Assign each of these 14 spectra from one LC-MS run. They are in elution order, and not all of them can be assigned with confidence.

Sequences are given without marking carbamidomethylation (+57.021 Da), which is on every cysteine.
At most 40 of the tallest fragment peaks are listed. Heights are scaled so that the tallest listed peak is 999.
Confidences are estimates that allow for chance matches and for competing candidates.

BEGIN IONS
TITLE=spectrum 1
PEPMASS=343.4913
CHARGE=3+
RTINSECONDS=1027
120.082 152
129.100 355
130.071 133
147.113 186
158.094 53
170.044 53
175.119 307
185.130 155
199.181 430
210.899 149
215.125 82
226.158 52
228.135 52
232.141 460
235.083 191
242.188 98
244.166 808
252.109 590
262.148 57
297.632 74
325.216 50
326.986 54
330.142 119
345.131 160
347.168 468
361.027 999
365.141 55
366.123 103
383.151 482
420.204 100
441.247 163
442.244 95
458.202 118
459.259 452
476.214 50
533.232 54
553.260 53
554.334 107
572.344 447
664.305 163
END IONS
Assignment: NHMLGEN[+0.9840]GR [99%]
Mods: deamidation on N7; Matched intensity: 36%; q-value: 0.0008; Protein's organism: Brucella abortus
Fragment annotation:
m/z 175.12: y1
m/z 232.14: y2
m/z 347.17: y3
m/z 476.21: y4
m/z 533.23: y5
m/z 252.11: b2
m/z 383.15: b3
m/z 553.26: b5
m/z 158.09: y1-NH3
m/z 330.14: y3-NH3
m/z 458.20: y4-H2O
m/z 235.08: b2-NH3
m/z 365.14: b3-H2O
m/z 366.12: b3-NH3

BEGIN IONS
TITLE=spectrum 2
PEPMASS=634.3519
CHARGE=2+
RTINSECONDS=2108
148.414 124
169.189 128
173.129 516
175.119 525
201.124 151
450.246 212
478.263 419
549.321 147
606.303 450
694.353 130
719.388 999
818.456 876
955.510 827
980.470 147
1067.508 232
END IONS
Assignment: AAGIHVIMATQR [90%]
Mods: none; Matched intensity: 76%; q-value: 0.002; Protein's organism: Brucella abortus
Fragment annotation:
m/z 175.12: y1
m/z 606.30: y5
m/z 719.39: y6
m/z 818.46: y7
m/z 955.51: y8
m/z 478.26: y8++
m/z 450.25: b5
m/z 549.32: b6

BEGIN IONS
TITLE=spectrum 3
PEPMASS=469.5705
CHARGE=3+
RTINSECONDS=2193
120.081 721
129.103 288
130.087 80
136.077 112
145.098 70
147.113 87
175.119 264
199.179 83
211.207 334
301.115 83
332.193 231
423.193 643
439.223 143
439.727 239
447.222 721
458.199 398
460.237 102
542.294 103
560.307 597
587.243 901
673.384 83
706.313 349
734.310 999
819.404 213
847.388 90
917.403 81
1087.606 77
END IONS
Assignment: REGDEFIIN[+0.9840]GQK [99%]
Mods: deamidation on N9; Matched intensity: 72%; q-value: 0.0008; Protein's organism: Brucella abortus
Fragment annotation:
m/z 147.11: y1
m/z 332.19: y3
m/z 447.22: y4
m/z 560.31: y5
m/z 673.38: y6
m/z 458.20: b4
m/z 587.24: b5
m/z 734.31: b6
m/z 847.39: b7
m/z 129.10: y1-H2O
m/z 130.09: y1-NH3
m/z 706.31: a6
m/z 819.40: a7
m/z 301.12: int. N[+0.9840]GQ
m/z 120.08: F immonium

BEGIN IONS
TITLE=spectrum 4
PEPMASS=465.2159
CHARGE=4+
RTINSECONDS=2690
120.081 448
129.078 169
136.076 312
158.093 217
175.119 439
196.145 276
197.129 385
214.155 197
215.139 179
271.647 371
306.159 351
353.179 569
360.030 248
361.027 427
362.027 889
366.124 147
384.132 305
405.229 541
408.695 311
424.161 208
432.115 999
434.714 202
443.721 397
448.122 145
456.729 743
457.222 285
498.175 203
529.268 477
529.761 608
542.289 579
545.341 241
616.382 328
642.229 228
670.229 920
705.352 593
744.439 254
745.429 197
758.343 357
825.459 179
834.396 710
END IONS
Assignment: DMHGGN[+0.9840]GIQIEYHVMR [90%]
Mods: deamidation on N6; Matched intensity: 50%; Protein's organism: Brucella abortus
Fragment annotation:
m/z 175.12: y1
m/z 306.16: y2
m/z 405.23: y3
m/z 542.29: y4
m/z 271.65: y4++
m/z 705.35: y5
m/z 353.18: y5++
m/z 834.40: y6
m/z 384.13: b3
m/z 498.18: b5
m/z 670.23: b7
m/z 158.09: y1-NH3
m/z 408.70: y6-H2O++
m/z 529.27: y8-H2O++
m/z 529.76: y8-NH3++
m/z 366.12: b3-H2O
m/z 642.23: a7
m/z 136.08: Y immonium

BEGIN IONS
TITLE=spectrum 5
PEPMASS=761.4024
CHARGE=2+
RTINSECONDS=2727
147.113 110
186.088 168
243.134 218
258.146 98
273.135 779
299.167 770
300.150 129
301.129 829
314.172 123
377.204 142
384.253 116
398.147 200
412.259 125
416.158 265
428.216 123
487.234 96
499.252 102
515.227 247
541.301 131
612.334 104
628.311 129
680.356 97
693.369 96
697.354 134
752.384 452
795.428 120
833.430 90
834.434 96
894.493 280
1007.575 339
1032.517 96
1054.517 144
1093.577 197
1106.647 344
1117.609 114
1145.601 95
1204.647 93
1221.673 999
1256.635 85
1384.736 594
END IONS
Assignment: not identified

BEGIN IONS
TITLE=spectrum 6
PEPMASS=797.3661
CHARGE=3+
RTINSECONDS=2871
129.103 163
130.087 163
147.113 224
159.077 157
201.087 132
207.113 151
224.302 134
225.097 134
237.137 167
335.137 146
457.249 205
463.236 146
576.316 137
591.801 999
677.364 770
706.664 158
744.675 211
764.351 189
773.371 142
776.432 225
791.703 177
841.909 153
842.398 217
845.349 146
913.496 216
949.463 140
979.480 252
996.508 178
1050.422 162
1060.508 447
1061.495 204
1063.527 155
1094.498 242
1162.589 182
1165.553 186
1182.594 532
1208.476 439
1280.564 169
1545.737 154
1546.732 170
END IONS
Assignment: TGN[+0.9840]GYDVHSFEPGDHVTLCGVK [90%]
Mods: deamidation on N3; Matched intensity: 63%; Protein's organism: Brucella abortus
Fragment annotation:
m/z 147.11: y1
m/z 463.24: y4
m/z 576.32: y5
m/z 677.36: y6
m/z 776.43: y7
m/z 913.50: y8
m/z 457.25: y8++
m/z 1182.59: y11
m/z 591.80: y11++
m/z 1545.74: y14
m/z 773.37: y14++
m/z 841.91: y15++
m/z 744.68: y20+++
m/z 159.08: b2
m/z 845.35: b8
m/z 1208.48: b11
m/z 129.10: y1-H2O
m/z 130.09: y1-NH3
m/z 1165.55: y11-NH3
m/z 225.10: int. HS
m/z 237.14: int. VH
m/z 1546.73: y14 iso1

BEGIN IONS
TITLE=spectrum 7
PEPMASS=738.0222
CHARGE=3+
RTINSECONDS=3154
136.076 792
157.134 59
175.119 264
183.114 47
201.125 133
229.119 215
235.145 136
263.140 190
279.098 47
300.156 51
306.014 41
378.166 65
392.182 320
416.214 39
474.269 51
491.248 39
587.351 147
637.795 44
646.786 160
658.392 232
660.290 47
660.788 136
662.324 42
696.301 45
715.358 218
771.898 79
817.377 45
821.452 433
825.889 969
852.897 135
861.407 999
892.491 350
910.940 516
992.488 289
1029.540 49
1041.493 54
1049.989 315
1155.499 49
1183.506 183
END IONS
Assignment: LDYVAPMNQEHAYALAVER, carrying a sodium ion in place of a proton (+21.982 Da) at an undetermined site [90%]
Protein's organism: Brucella abortus
Fragment annotation:
m/z 175.12: y1
m/z 474.27: y4
m/z 587.35: y5
m/z 658.39: y6
m/z 821.45: y7
m/z 892.49: y8
m/z 1029.54: y9
m/z 825.89: y14++
m/z 861.41: y15++
m/z 910.94: y16++
m/z 1049.99: y18++
m/z 229.12: b2
m/z 392.18: b3
m/z 491.25: b4
m/z 1183.51: b10
m/z 660.79: b11++
m/z 696.30: b12++
m/z 817.38: y14-NH3++
m/z 852.90: y15-NH3++
m/z 201.13: a2
m/z 235.15: int. YV-CO
m/z 263.14: int. YV
m/z 279.10: int. DY
m/z 300.16: int. AVE
m/z 378.17: int. DYV
m/z 136.08: Y immonium

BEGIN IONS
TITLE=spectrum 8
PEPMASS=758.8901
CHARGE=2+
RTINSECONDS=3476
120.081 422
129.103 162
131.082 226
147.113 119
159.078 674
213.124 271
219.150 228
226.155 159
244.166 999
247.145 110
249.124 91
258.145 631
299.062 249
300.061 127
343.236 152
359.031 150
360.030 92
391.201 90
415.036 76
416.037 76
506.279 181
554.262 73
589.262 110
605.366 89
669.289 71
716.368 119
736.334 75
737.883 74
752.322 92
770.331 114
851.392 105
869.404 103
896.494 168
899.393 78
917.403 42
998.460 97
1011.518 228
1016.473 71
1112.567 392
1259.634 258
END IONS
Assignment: SAVFTDGSFVYVPK [99%]
Mods: none; Matched intensity: 68%; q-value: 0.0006; Protein's organism: Brucella abortus
Fragment annotation:
m/z 147.11: y1
m/z 244.17: y2
m/z 343.24: y3
m/z 605.37: y5
m/z 896.49: y8
m/z 1011.52: y9
m/z 1112.57: y10
m/z 1259.63: y11
m/z 159.08: b2
m/z 258.15: b3
m/z 129.10: y1-H2O
m/z 226.16: y2-H2O
m/z 131.08: a2
m/z 219.15: int. VF-CO
m/z 247.15: int. VF
m/z 249.12: int. FT
m/z 391.20: int. GSFV
m/z 120.08: F immonium

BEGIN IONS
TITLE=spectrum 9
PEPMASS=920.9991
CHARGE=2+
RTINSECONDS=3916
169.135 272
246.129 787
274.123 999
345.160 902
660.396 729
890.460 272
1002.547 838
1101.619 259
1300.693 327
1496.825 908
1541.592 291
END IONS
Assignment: CLAPVAQVLNDTIGIEK [90%]
Mods: only the fixed ones; Matched intensity: 82%; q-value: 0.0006; Protein's organism: Brucella abortus
Fragment annotation:
m/z 660.40: y6
m/z 1002.55: y9
m/z 1101.62: y10
m/z 1496.83: y14
m/z 274.12: b2
m/z 345.16: b3
m/z 246.13: a2

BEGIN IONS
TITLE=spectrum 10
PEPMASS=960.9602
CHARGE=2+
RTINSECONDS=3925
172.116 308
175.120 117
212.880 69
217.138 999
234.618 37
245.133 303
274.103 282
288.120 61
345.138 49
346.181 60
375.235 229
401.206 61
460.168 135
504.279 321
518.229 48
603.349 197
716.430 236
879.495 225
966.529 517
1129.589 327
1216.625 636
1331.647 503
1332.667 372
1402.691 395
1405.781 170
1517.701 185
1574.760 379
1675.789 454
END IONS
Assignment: MITGDADSYSYLVESIR selected as M+1 [99%]
Mods: none; Matched intensity: 79%; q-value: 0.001; Protein's organism: Brucella abortus
Fragment annotation:
m/z 175.12: y1
m/z 375.24: y3
m/z 504.28: y4
m/z 603.35: y5
m/z 716.43: y6
m/z 879.50: y7
m/z 966.53: y8
m/z 1129.59: y9
m/z 1216.63: y10
m/z 1331.65: y11
m/z 1402.69: y12
m/z 1517.70: y13
m/z 1675.79: y15
m/z 245.13: b2
m/z 346.18: b3
m/z 518.23: b5
m/z 217.14: a2
m/z 274.10: int. TGD

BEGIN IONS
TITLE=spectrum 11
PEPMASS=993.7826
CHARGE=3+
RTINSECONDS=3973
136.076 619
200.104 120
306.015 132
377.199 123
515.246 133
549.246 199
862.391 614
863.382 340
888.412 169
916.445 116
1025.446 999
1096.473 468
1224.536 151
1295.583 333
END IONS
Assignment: AGIASDPEFPDGYSYLAQAYGQQGDMAR selected as M+1 [90%]
Mods: none; Matched intensity: 87%; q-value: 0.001; Protein's organism: Brucella abortus
Fragment annotation:
m/z 377.20: y3
m/z 549.25: y5
m/z 862.39: y8
m/z 1025.45: y9
m/z 1096.47: y10
m/z 1224.54: y11
m/z 1295.58: y12
m/z 515.25: b6
m/z 888.41: b9
m/z 200.10: int. AQ
m/z 136.08: Y immonium

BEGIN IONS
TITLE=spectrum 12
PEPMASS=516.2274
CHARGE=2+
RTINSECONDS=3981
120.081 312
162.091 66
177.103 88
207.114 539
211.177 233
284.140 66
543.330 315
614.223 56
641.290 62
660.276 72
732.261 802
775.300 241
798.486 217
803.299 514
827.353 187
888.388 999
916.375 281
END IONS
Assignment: GFGEGFDALP and a sodium ion in place of a proton (+21.982 Da), position not fixed by the fragments [90%]
Protein's organism: Brucella abortus
Fragment annotation:
m/z 641.29: y6
m/z 827.35: y8
m/z 732.26: b7
m/z 803.30: b8
m/z 916.38: b9
m/z 177.10: a2
m/z 775.30: a8
m/z 888.39: a9
m/z 120.08: F immonium

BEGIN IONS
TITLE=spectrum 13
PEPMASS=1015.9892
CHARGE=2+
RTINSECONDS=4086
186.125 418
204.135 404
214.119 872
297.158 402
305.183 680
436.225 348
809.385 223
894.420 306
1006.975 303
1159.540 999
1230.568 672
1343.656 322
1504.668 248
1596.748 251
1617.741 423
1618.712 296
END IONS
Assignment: NVTVNCIAPGFIESAMTGK plus a sodium ion in place of a proton (+21.982 Da), site not determined [40%]
Fragment annotation:
m/z 204.14: y2
m/z 305.18: y3
m/z 436.23: y4
m/z 1159.54: y11
m/z 1230.57: y12
m/z 1343.66: y13
m/z 1617.74: y15
m/z 809.39: y15++
m/z 214.12: b2
m/z 297.16: b3-H2O
m/z 186.13: a2
m/z 1006.98: precursor-H2O++

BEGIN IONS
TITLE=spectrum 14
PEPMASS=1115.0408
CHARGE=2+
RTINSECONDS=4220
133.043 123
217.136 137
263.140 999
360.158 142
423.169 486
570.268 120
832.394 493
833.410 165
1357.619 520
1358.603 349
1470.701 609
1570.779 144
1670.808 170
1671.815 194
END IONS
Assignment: MLDAQTVLAETSHPVGGVCPF [90%]
Mods: only the fixed ones; Matched intensity: 86%; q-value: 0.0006; Protein's organism: Brucella abortus
Fragment annotation:
m/z 263.14: y2
m/z 423.17: y3
m/z 832.39: y8
m/z 1357.62: y13
m/z 1470.70: y14
m/z 1670.81: y16
m/z 360.16: b3
m/z 570.27: y11-H2O++
m/z 217.14: a2
m/z 133.04: C(cam) immonium
m/z 1671.82: y16 iso1

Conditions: The biological material was derived from Brucella abortus. Sample conditions: strain: 104-M; material: cells. enzyme=trypsin. The data come from Q Exactive.